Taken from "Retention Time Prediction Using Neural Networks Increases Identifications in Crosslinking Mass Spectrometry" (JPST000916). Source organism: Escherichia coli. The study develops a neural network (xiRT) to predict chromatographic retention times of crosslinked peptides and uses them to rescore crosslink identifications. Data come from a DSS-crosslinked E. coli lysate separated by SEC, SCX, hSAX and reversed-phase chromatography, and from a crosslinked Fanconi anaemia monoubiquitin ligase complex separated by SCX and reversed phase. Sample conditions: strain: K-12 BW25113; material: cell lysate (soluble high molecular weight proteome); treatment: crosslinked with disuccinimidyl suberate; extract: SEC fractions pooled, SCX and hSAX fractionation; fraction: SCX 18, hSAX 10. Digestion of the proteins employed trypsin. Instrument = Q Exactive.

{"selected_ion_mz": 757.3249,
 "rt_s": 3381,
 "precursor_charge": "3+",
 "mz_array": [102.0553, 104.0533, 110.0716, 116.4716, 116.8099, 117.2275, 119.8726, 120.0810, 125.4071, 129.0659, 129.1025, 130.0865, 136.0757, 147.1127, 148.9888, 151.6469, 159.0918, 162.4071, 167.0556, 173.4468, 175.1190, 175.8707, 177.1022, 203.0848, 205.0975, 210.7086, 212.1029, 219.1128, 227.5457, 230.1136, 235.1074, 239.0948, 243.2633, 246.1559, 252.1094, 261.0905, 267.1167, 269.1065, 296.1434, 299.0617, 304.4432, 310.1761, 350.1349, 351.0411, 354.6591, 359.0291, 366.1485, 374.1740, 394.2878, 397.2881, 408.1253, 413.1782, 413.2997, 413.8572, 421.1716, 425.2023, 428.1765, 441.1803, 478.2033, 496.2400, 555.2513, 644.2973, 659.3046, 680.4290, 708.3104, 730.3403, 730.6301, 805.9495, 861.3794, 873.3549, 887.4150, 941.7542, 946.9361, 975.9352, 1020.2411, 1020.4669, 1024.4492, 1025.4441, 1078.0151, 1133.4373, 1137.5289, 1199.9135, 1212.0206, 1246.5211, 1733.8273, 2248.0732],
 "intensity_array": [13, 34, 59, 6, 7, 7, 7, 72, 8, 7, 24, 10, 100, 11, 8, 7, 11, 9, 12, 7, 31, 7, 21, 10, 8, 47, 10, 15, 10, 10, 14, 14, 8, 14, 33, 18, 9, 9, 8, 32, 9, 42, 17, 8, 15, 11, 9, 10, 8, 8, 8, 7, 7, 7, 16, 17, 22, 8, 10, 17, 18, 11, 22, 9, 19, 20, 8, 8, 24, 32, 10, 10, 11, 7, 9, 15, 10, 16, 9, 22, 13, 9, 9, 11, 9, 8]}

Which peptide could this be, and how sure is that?
HNPEFTM[Oxidation]MELYMAYADYK
Match confidence: 98%

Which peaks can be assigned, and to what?
102.0553 is imm E; 104.0533 is imm M; 110.0716 is imm H; 120.0810 is imm F; 129.1025 is y1-H2O; 130.0865 is y1-NH3; 136.0757 is imm Y; 147.1127 is y1; 203.0848 is internal MA; 212.1029 is internal NP; 235.1074 is internal AY; 252.1094 is b2; 261.0905 is internal ME; 310.1761 is y2; 350.1349 is internal YAD; 354.6591 is b6-H2O 2+; 366.1485 is internal YMA; 374.1740 is internal PEF; 408.1253 is internal M[Oxidation]ME; 421.1716 is internal AYAD; 425.2023 is y3; 428.1765 is b7-H2O 2+; 478.2033 is b4; 496.2400 is y4; 659.3046 is y5; 708.3104 is b6-H2O; 730.3403 is y6; 861.3794 is y7; 873.3549 is b7; 1024.4492 is y8; 1133.4373 is b9; 1137.5289 is y9; 1246.5211 is b10

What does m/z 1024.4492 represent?
The peak at m/z 1024.4492 comes from y8, that is, the last 8 residues (YMAYADYK), charge 1+.